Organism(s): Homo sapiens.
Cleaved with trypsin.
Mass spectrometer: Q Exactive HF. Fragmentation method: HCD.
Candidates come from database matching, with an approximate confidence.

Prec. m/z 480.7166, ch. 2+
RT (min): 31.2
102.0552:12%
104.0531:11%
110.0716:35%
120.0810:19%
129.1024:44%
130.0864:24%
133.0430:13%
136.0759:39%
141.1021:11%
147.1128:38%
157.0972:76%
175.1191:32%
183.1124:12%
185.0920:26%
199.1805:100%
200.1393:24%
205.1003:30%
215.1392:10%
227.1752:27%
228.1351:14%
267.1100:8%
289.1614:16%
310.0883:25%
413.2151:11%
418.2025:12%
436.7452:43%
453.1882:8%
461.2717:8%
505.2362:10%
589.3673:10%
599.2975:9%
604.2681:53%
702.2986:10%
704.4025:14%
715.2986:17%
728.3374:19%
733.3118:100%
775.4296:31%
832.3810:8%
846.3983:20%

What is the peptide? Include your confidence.
TMEWHEK
Certainty: high, 99%

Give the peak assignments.
| m/z | ion |
|---|---|
| 102.0552 | imm. E |
| 104.0531 | imm. M |
| 110.0716 | imm. H |
| 129.1024 | y1-H2O |
| 130.0864 | y1-NH3 |
| 147.1128 | y1 |
| 205.1003 | a2 |
| 413.2151 | y3 |
| 599.2975 | y4 |
| 728.3374 | y5 |
Probable second peptide in the scan: LLEGEENR, charge 2, m/z 480.24; its peaks: y1 175.1191, b2 227.1752, y2 289.1614, y3 418.2025, y5 604.2681, y6 733.3118, y7 846.3983